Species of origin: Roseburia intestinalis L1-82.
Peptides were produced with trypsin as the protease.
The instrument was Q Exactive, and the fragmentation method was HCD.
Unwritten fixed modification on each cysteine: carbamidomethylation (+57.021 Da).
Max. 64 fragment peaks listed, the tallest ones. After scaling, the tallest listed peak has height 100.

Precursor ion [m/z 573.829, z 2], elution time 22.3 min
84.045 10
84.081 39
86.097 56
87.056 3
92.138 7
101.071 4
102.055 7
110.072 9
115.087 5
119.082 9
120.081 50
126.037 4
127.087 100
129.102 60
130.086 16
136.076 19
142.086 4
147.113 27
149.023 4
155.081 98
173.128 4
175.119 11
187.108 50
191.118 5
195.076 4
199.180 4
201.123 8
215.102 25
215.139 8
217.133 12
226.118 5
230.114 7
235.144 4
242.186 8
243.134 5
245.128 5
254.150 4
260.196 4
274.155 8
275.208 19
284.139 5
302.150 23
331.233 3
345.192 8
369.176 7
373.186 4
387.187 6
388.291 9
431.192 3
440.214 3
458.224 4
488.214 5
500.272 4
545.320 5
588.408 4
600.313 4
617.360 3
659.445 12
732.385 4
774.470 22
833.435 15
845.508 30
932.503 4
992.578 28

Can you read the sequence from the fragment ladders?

For precursor m/z 573.829 and charge 2+: neutral mass 1145.643 Da.

y series, C-terminal end first, starting from the mass of water plus a proton (19.018):
y1 147.113: +128.095 = K
y2 275.208: +128.095 = K
y3 388.291: +113.083 = L/I
y5 588.408: +200.117 = maybe L/I + S, or T + V; order not shown
y6 659.445: +71.037 = A
y7 774.470: +115.025 = D
y8 845.508: +71.038 = A
y9 992.578: +147.070 = F
Difference between MH+ and the last y ion: 154.07 = maybe G + P; order not shown

The b ladder begins at 1.007 (a proton) and is read from the N-terminus:
b2 155.081: +154.074 = maybe G + P; order not shown
b3 302.150: +147.069 = F
b4 373.186: +71.036 = A
b5 488.214: +115.028 = D

These singly charged ions give only part of the sequence: <154.074>FADA<200.117>LKK. L = Leu or Ile.

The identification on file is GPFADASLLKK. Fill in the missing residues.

- GP: calculated 154.074, observed 154.074
- SL: calculated 200.116, observed 200.117
Peptide mass: 1145.644 Da (calculated).

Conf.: 99%
Fragment assignments: 127.087 a2, 155.081 b2, 129.102 y1-H2O, 86.097 immonium L/I, 120.081 immonium F, 84.081 immonium K-NH3, 845.508 y8, 992.578 y9, 147.113 y1, 302.150 b3, 774.470 y7, 275.208 y2, 130.086 y1-NH3, 217.133 int(PF-CO), 659.445 y6, 388.291 y3, 242.186 int(LK), 274.155 a3, 201.123 int(SL), 345.192 a4, 387.187 int(DASL), 284.139 b3-H2O, 245.128 int(PF), 488.214 b5, 545.320 y10²⁺, 373.186 b4, 588.408 y5, 173.128 int(SL-CO), 431.192 int(PFAD)